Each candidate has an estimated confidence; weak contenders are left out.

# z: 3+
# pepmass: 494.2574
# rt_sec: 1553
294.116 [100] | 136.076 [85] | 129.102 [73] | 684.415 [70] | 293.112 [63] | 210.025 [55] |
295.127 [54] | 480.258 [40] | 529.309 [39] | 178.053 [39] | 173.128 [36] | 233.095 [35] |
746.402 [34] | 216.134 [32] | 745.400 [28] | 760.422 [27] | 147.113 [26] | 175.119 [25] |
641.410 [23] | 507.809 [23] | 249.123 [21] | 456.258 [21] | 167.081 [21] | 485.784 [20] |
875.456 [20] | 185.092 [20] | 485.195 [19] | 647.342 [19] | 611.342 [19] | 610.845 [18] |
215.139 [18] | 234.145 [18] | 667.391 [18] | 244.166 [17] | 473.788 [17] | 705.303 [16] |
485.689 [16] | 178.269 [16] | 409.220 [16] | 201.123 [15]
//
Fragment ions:
  175.119 y1
  684.415 y6
  529.309 y10^2+
  610.845 y11^2+
  667.391 y6-NH3
  233.095 a2
  136.076 Y immonium
  611.342 y11^2+ isotope
Putative peptide: EMYSASKPLK[+43.0058]GAR
Estimated confidence: 35%
Lower-ranked matches: none

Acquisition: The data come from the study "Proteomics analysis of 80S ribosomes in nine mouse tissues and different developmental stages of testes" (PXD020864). The sample was prepared from Mus musculus. Recorded for this sample: material: liver; time: adult; extract: 80S ribosome (monosome) proteins. Digestion of the proteins employed trypsin. Fragmentation: HCD; instrument: Orbitrap Fusion Lumos.